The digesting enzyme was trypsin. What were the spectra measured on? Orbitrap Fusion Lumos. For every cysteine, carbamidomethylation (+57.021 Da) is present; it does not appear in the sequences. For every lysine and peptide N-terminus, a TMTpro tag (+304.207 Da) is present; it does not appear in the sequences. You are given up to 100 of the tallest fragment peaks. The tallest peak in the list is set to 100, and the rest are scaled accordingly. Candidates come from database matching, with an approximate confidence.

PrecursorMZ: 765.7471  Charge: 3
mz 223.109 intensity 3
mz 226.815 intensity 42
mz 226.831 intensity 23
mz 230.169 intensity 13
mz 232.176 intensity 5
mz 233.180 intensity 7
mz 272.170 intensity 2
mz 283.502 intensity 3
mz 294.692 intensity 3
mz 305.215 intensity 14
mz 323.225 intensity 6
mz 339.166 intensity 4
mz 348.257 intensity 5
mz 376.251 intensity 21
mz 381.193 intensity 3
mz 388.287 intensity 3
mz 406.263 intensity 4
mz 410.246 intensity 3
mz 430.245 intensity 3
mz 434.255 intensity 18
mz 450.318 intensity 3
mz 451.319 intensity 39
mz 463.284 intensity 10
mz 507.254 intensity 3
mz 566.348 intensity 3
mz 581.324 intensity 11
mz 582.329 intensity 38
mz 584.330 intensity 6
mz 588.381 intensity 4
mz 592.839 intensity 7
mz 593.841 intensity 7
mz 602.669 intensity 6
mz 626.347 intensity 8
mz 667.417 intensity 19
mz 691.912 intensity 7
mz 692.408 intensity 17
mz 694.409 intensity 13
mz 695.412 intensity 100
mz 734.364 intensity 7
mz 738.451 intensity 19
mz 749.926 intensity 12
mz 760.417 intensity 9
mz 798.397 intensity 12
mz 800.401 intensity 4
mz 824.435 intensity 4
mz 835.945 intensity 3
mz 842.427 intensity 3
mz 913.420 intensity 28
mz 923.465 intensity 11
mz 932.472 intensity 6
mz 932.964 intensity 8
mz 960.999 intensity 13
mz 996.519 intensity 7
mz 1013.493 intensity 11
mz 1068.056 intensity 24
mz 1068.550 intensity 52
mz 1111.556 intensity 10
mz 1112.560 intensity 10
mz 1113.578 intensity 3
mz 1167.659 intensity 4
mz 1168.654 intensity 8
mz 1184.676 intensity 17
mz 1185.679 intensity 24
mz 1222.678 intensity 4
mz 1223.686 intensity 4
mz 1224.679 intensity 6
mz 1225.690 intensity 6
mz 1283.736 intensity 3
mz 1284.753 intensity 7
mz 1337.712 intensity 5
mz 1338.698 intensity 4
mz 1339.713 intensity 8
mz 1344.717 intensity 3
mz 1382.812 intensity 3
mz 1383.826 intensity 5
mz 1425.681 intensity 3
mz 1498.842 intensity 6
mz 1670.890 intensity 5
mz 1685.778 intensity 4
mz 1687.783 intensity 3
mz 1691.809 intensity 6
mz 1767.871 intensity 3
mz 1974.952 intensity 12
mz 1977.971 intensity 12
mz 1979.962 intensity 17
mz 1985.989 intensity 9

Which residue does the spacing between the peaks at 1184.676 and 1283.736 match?
The gap is 99.060, which matches valine (V), residue mass 99.068.

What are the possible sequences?
ASYGDDVVPAFRFDK (0.99)

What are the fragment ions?
ion	m/z
tag ion	305.215
a1	348.257
b1	376.251
y1	451.319
b2	463.284
y2	566.348
y7-NH3 2+	584.330
y7 2+	592.839
b3	626.347
y9 2+	691.912
y3-H2O	695.412
int PAFRFD	734.364
b5	798.397
b6	913.420
b8	1111.556
b8 isotope	1112.560
y7-NH3	1167.659
y7	1184.676
y7 isotope	1185.679
y8	1283.736
y9	1382.812
y9 isotope	1383.826

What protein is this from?
Molybdopterin oxidoreductase, iron-sulfur binding subunit (hmoA, Q6MML9), residues 233 to 247.

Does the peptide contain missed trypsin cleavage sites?
The count is 1, after R12.

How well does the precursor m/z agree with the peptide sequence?
The computed m/z is 765.7470; the error is therefore +0.1 ppm.

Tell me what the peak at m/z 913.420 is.
That's b6 at m/z 913.420, in other words the first 6 residues (ASYGDD), charge 1+.